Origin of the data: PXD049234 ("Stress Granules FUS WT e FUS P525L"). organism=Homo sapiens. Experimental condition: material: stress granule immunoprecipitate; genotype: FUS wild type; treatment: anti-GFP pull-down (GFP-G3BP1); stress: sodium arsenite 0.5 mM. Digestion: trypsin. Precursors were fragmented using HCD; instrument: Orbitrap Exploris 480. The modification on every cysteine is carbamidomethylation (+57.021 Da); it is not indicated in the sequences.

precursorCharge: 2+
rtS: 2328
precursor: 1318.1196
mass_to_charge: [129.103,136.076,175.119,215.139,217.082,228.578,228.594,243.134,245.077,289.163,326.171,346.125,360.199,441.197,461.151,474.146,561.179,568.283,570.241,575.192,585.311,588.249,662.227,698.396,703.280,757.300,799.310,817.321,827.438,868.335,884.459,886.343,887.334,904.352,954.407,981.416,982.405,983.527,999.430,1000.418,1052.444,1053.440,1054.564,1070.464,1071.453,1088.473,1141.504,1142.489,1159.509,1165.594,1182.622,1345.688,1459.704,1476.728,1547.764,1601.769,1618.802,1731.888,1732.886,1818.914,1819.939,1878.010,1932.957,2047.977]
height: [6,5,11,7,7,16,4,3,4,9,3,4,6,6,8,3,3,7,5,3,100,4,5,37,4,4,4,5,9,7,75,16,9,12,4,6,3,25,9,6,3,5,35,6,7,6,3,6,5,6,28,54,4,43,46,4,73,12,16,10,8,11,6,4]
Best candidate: EITDEDNSIAAMYQAVGELPQANR (high, 99%)
Elemental formula: C110H175N31O42S
Precursor mass error: +0.6 ppm
Cleavages seen: 19 of 23
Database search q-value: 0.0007
Species: Homo sapiens
Measured neutral mass: 2634.225 Da
Cleavage: one end was not made by the enzyme
Peak annotations:
  136.076 Y immonium
  175.119 y1
  215.139 a2
  217.082 TD internal
  243.134 b2
  245.077 DE internal
  289.163 y2
  326.171 b3-H2O
  346.125 TDE internal
  360.199 y3
  441.197 b4-H2O
  461.151 TDED internal
  474.146 DEDN internal
  568.283 y5-NH3
  570.241 b5-H2O
  585.311 y5
  588.249 b5
  698.396 y6
  703.280 b6
  799.310 b7-H2O
  817.321 b7
  827.438 y7
  884.459 y8
  886.343 b8-H2O
  887.334 b8-NH3
  904.352 b8
  983.527 y9
  999.430 b9-H2O
  1000.418 b9-NH3
  1054.564 y10
  1070.464 b10-H2O
  1071.453 b10-NH3
  1088.473 b10
  1141.504 b11-H2O
  1142.489 b11-NH3
  1159.509 b11
  1165.594 y11-NH3
  1182.622 y11
  1345.688 y12
  1459.704 y13-NH3
  1476.728 y13
  1547.764 y14
  1601.769 y15-NH3
  1618.802 y15
  1731.888 y16
  1732.886 y16 M+1
  1818.914 y17
  1932.957 y18
  2047.977 y19